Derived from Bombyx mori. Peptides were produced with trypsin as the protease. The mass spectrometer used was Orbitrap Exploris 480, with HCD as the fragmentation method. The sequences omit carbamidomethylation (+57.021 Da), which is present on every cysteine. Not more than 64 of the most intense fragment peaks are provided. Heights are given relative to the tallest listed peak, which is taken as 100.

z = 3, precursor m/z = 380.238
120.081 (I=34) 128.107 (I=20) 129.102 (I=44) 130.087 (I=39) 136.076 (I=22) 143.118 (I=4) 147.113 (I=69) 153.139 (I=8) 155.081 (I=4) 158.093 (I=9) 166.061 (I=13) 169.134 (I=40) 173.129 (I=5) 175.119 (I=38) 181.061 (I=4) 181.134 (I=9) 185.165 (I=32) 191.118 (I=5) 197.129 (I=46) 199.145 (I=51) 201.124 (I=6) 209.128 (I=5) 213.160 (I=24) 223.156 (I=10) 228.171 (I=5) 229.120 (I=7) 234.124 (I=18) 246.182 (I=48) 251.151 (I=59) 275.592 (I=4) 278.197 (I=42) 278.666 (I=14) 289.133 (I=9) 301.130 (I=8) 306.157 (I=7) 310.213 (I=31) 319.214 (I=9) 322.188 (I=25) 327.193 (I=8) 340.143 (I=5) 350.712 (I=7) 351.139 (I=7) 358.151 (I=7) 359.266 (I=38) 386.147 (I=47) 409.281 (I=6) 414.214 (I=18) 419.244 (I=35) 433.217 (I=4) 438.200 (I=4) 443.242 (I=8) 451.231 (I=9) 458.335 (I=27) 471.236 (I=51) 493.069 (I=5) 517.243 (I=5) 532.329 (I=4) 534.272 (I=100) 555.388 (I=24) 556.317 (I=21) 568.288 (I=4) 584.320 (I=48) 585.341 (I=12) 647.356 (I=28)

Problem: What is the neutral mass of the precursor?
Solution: That works out to 1137.692 Da: (m/z − 1.00728) × 3.

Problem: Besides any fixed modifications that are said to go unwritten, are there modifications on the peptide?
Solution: The answer is no.

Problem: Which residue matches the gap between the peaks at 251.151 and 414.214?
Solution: gap=163.063; residue=tyrosine (Y); residue mass=163.063

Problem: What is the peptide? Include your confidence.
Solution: LHYGLPVIVK, 0.99

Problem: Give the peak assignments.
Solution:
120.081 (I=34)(?) 128.107 (I=20)(?) 129.102 (I=44)(y1-H2O) 130.087 (I=39)(y1-NH3) 136.076 (I=22)(Imm-Y) 143.118 (I=4)(?) 147.113 (I=69)(y1) 153.139 (I=8)(?) 155.081 (I=4)(?) 158.093 (I=9)(?) 166.061 (I=13)(?) 169.134 (I=40)(?) 173.129 (I=5)(?) 175.119 (I=38)(?) 181.061 (I=4)(?) 181.134 (I=9)(?) 185.165 (I=32)(?) 191.118 (I=5)(?) 197.129 (I=46)(?) 199.145 (I=51)(?) 201.124 (I=6)(?) 209.128 (I=5)(?) 213.160 (I=24)(?) 223.156 (I=10)(a2) 228.171 (I=5)(y2-H2O) 229.120 (I=7)(?) 234.124 (I=18)(?) 246.182 (I=48)(y2) 251.151 (I=59)(b2) 275.592 (I=4)(?) 278.197 (I=42)(y5²⁺) 278.666 (I=14)(?) 289.133 (I=9)(?) 301.130 (I=8)(?) 306.157 (I=7)(?) 310.213 (I=31)(int(LPV)) 319.214 (I=9)(?) 322.188 (I=25)(?) 327.193 (I=8)(?) 340.143 (I=5)(?) 350.712 (I=7)(?) 351.139 (I=7)(?) 358.151 (I=7)(int(HYG)) 359.266 (I=38)(y3) 386.147 (I=47)(?) 409.281 (I=6)(int(PVIV)) 414.214 (I=18)(b3) 419.244 (I=35)(?) 433.217 (I=4)(?) 438.200 (I=4)(?) 443.242 (I=8)(a4) 451.231 (I=9)(?) 458.335 (I=27)(y4) 471.236 (I=51)(b4) 493.069 (I=5)(?) 517.243 (I=5)(?) 532.329 (I=4)(?) 534.272 (I=100)(?) 555.388 (I=24)(y5) 556.317 (I=21)(?) 568.288 (I=4)(?) 584.320 (I=48)(b5) 585.341 (I=12)(?) 647.356 (I=28)(?)

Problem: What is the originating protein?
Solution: Armadillo segment polarity protein (A0A8R2C9X5), residues 497 to 506; number of other genes with the same peptide: 3.

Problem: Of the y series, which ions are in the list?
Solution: y1, y2, y3, y4 and y5.

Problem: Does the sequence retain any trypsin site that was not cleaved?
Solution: None were missed.

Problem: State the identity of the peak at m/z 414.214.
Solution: You are looking at b3 at m/z 414.214, which corresponds to the first 3 residues (LHY), charge 1+.